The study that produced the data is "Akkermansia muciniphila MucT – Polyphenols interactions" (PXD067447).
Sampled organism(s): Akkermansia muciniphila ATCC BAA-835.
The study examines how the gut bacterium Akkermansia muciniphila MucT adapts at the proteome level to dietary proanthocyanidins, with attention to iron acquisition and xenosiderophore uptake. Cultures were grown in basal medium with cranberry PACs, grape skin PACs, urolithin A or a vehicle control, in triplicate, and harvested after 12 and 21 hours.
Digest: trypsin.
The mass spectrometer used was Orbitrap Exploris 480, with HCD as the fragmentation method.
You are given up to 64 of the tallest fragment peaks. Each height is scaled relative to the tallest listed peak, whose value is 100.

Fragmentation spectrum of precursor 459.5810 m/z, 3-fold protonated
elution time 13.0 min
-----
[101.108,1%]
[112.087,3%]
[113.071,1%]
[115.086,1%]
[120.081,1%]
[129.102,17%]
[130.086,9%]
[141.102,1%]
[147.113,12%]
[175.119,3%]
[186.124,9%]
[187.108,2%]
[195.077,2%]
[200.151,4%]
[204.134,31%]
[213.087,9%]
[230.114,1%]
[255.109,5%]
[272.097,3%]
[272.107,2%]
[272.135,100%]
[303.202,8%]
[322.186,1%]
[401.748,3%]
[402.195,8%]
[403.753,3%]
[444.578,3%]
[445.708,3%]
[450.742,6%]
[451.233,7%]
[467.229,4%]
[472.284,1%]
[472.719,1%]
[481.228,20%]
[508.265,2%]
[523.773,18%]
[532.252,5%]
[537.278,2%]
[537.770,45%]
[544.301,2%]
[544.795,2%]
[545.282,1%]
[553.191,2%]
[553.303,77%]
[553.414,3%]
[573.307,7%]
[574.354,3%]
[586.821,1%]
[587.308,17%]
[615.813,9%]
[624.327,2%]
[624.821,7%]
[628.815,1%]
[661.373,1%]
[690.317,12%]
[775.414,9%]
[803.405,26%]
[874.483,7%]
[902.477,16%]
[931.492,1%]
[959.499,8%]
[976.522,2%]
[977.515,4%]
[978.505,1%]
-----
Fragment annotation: 101.108 = immonium K; 112.087 = immonium R-NH3; 129.102 = y1-H2O; 130.086 = y1-NH3; 147.113 = y1; 186.124 = y2-H2O; 187.108 = y2-NH3; 204.134 = y2; 213.087 = int. DP; 255.109 = b2-NH3; 272.135 = b2; 303.202 = y3; 402.195 = b6^2+; 445.708 = b7^2+; 472.719 = b8-NH3^2+; 481.228 = b8^2+; 508.265 = b4-NH3; 532.252 = int. DPRY; 537.770 = b9^2+; 544.301 = y10-H2O^2+; 544.795 = y10-NH3^2+; 553.303 = y10^2+; 574.354 = y6; 587.308 = b10^2+; 615.813 = b11^2+; 690.317 = int. PRYDSA
Possible sequences:
1) RDPRYDSALVGK (99%)
Modifications: none | Formula: C59H97N19O19 | Calculated mass: 1375.7208 Da | Share of listed intensity explained: 70% | Backbone bonds with an ion: 7 of 11 | From protein: Small ribosomal subunit protein uS7 (rpsG, B2UMU3) | Protein positions: 14-25 | Neutral mass: 1375.721 Da